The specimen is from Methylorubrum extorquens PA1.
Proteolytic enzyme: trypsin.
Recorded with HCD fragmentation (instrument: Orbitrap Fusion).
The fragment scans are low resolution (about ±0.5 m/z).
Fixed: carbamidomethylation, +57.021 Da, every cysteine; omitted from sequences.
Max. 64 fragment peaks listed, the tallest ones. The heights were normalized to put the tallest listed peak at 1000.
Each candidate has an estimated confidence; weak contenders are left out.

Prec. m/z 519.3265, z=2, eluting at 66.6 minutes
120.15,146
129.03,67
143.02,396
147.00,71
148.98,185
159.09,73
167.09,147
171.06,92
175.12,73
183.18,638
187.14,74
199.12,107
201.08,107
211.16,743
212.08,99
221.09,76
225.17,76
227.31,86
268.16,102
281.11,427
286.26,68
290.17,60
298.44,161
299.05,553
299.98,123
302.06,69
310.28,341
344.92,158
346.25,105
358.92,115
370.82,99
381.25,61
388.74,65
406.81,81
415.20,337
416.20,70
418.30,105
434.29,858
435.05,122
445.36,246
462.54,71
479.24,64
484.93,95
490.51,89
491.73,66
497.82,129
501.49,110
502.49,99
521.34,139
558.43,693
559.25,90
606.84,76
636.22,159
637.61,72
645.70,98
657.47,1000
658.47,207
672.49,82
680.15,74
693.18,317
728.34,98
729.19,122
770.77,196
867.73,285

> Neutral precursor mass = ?
A neutral mass of 1036.638 Da follows from (m/z − 1.00728) × 2.

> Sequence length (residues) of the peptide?
Its length is 10 residues.

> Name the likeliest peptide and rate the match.
GIPLVLVNGR
Assignment confidence: 99%

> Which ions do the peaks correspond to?
175.12 y1 +R, 346.25 y3 +NG, 445.36 y4 +V, 558.43 y5 +L, 657.47 y6 +V, 867.73 y8 +PL, 434.29 y8++, 171.06 b2 +GI, 268.16 b3 +P, 381.25 b4 +L, 462.54 b5-H2O, 559.25 y5 iso1, 658.47 y6 iso1

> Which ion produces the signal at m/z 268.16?
You are looking at b3 at m/z 268.16, which corresponds to the first 3 residues (GIP), charge 1+.

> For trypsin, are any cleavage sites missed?
Missed sites: 0.

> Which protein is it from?
3-deoxy-D-manno-octulosonic acid transferase (KEC54_16540, A0AAX3W9H7), residues 151 to 160 (other genes whose proteins hold it: 2).

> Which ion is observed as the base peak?
The peak at m/z 657.47 is assigned to y6, which represents the last 6 residues (VLVNGR), charge 1+.